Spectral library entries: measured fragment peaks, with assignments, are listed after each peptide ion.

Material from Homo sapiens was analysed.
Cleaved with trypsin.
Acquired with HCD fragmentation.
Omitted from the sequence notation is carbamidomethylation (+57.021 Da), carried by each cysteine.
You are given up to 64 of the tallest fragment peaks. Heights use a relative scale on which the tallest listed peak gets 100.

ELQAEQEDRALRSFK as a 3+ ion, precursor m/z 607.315
101.071 25 immonium Q
102.055 5 a1
110.072 2
120.081 3 immonium F
129.066 5
129.102 10 y1-18
130.086 4 y1-17
131.118 2
141.066 2
147.113 7 y1
155.081 3
159.113 2
170.118 2
175.086 4
183.076 2
197.129 35
204.134 2
215.139 42 a2
225.123 19 b2-18
235.107 4 int SF
242.150 7 int LQ
243.133 7 b2
325.187 2
329.146 2 int QAE
353.182 30 b3-18
371.192 3 b3
375.227 2
379.197 2
424.218 3 b4-18
432.738 2
439.272 10 y7^2
477.903 3
496.785 7 y8^2
514.929 4
520.603 18
520.933 30
526.608 2 y13^3
552.790 2 y9-17^2
561.304 10 y9^2
564.301 2 y14^3
595.638 6
601.311 8 precursor-18^3
616.331 3 y10-18^2
616.822 8 y10-17^2
625.337 26 y10^2
626.818 2
661.328 17
672.339 3
680.851 8 y11-18^2
689.857 37 y11^2
707.363 3
707.855 5
716.364 7 y12-18^2
716.859 16 y12-17^2
725.374 100 y12^2
771.379 2
771.886 6
772.383 7
776.027 2
780.401 12 y13-18^2
780.894 38 y13-17^2
789.405 57 y13^2
845.946 3 y14^2
955.545 2
Match probability: 99%